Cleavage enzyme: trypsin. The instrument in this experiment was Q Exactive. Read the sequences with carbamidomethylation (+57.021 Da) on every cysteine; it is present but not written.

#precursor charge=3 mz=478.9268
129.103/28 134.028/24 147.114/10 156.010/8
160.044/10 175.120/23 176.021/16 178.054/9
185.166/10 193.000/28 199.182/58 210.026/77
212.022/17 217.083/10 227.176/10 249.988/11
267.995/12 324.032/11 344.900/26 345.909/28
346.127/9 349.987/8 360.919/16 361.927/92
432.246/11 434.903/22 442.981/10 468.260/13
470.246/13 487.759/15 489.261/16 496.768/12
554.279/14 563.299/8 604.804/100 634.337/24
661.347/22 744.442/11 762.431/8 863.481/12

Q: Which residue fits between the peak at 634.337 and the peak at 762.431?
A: The difference is 128.094, which corresponds to lysine (K), residue mass 128.095.

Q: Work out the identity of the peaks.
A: y(1) +R = 175.12 | y(4) +EMK = 563.30 | y(5) +A = 634.34 | y(6) +K = 762.43 | y(7) +T = 863.48 | y(7)++ = 432.25 | y(8)++ +E = 496.77 | y(9)++ +D = 554.28 | y(10)++ +T = 604.80 | y(11)++ +I = 661.35 | b(2) +II = 227.18 | y(8)-H2O++ = 487.76 | a(2) = 199.18 | internal TDE = 346.13

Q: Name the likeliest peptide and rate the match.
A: IITDETKAEMKR (98%)